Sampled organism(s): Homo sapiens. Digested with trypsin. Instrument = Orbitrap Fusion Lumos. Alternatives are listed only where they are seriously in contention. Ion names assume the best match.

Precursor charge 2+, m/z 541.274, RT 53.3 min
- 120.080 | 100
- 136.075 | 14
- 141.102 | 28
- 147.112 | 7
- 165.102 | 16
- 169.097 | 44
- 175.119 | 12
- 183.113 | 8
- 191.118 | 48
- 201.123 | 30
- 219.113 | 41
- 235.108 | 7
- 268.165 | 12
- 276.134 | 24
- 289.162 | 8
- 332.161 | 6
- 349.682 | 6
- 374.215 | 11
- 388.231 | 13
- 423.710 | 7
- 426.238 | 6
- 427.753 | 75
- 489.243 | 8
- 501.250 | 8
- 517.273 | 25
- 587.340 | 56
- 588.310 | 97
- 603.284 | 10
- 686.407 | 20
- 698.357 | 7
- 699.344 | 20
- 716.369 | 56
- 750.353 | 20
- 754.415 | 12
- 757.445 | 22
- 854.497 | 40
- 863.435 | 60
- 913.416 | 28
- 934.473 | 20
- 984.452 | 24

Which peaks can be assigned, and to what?
120.08 -> immonium F; 175.12 -> y1; 191.12 -> a2; 219.11 -> b2; 276.13 -> int FQ; 289.16 -> y2; 349.68 -> y6-H2O 2+; 388.23 -> y3; 423.71 -> y7-NH3 2+; 517.27 -> y4; 588.31 -> y5; 698.36 -> y6-H2O; 699.34 -> y6-NH3; 716.37 -> y6; 863.44 -> y7; 934.47 -> y8

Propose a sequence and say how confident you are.
1. FAFQAEVNR: 0.99
Probably mixed in: EVPAVPETLK/2 at m/z 541.81, with 147.11 -> y1; 587.34 -> y5; 686.41 -> y6; 757.45 -> y7; 854.50 -> y8